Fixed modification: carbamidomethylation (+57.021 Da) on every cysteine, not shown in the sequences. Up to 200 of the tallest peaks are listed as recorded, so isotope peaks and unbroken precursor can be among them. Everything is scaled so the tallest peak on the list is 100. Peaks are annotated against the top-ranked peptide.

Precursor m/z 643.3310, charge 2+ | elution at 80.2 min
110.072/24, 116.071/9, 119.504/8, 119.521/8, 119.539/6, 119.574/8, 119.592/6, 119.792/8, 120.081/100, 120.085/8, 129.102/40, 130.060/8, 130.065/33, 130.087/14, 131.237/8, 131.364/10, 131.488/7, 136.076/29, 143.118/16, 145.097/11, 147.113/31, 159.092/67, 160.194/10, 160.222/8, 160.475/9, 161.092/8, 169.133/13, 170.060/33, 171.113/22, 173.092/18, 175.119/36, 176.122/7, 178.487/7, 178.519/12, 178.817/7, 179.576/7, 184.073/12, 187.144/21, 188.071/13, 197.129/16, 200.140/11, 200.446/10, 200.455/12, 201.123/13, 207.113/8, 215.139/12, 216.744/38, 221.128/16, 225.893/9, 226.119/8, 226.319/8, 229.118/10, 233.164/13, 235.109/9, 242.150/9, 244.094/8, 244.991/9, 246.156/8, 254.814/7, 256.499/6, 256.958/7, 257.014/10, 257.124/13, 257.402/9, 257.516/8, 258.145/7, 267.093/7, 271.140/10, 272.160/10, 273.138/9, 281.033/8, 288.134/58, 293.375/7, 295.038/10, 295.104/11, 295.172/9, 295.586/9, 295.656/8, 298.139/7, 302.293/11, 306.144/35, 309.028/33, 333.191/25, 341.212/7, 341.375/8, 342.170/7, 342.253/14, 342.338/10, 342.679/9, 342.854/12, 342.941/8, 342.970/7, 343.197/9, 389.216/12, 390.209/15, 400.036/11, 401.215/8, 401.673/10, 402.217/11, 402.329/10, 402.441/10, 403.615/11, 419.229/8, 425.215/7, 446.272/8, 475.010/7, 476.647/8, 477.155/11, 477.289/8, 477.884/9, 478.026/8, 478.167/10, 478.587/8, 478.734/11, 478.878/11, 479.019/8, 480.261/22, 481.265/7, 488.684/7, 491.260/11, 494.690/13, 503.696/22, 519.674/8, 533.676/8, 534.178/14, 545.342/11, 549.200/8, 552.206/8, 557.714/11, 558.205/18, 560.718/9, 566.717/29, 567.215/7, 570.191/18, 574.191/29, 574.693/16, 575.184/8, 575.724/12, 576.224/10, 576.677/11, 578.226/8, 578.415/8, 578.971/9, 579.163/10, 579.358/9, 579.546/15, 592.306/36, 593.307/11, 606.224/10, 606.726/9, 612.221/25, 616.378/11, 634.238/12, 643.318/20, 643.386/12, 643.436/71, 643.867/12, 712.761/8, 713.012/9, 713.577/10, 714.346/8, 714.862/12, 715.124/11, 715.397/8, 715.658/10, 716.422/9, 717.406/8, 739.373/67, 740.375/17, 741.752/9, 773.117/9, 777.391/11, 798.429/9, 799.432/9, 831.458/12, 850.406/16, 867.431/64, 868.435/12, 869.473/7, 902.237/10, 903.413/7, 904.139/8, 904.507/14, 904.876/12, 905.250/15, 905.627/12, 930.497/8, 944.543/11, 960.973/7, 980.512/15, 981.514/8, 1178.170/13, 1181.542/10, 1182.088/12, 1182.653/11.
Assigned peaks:
120.081  imm(F)
175.119  y1
176.122  y1 M+1
246.156  y2
288.134  b3-H2O
306.144  b3
333.191  y3
389.216  int(FLQ)
390.209  y4
401.215  b4-H2O
419.229  b4
425.215  y8-H2O 2+
491.260  y5
592.306  y6
593.307  y6 M+1
739.373  y7
740.375  y7 M+1
777.391  b7-H2O
850.406  y8-NH3
867.431  y8
868.435  y8 M+1
980.512  y9
981.514  y9 M+1
Plausible peptides:
1. ASFLQFTTGSAR [99%]
Modifications: none; Molecular formula: C57H88N16O18; Bonds covered: 9 of 11; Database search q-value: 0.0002; From protein: HECT-type E3 ubiquitin transferase (A0A0F7SKR7); Location: 3807-3818; Species: Phaffia rhodozyma

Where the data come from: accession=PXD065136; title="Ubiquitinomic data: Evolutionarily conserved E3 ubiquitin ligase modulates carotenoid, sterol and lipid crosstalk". The analysed material came from Phaffia rhodozyma. Recorded for this sample: strain: CBS 6938; genotype: wild type; material: cells; time: 12 h culture; extract: K-ε-GG ubiquitin remnant peptide enrichment. Enzymatic digestion was performed using trypsin. How were the spectra acquired? On Q Exactive HF-X, using HCD.